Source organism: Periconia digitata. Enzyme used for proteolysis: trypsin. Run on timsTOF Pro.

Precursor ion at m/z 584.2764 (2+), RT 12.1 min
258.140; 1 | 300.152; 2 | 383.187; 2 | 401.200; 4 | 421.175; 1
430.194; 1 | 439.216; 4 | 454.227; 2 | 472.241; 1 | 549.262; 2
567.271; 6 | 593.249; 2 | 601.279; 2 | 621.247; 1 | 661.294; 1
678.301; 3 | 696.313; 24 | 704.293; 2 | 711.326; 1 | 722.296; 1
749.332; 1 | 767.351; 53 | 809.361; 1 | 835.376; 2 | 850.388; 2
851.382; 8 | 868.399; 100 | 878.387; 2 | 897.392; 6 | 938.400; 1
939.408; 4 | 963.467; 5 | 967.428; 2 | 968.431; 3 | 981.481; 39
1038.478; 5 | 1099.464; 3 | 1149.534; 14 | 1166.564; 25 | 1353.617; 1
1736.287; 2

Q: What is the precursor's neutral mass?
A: Take the m/z, subtract 1.00728, multiply what remains by 2, and you get 1166.538 Da.

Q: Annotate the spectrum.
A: y(3) +YEK 439.216; y(4) +Q 567.271; y(5) +E 696.313; y(6) +A 767.351; y(7) +T 868.399; y(8) +I 981.481; b(3) +GEI 300.152; b(4) +T 401.200; b(5) +A 472.241; b(6) +E 601.279; y(2)-H2O 258.140; y(4)-H2O 549.262; y(5)-H2O 678.301; y(7)-H2O 850.388; y(8)-H2O 963.467; b(4)-H2O 383.187; b(5)-H2O 454.227; b(7)-H2O 711.326

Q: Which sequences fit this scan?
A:
1. GEITAEQYEK | very strong, 99%

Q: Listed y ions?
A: y3, y4, y5, y6, y7 and y8.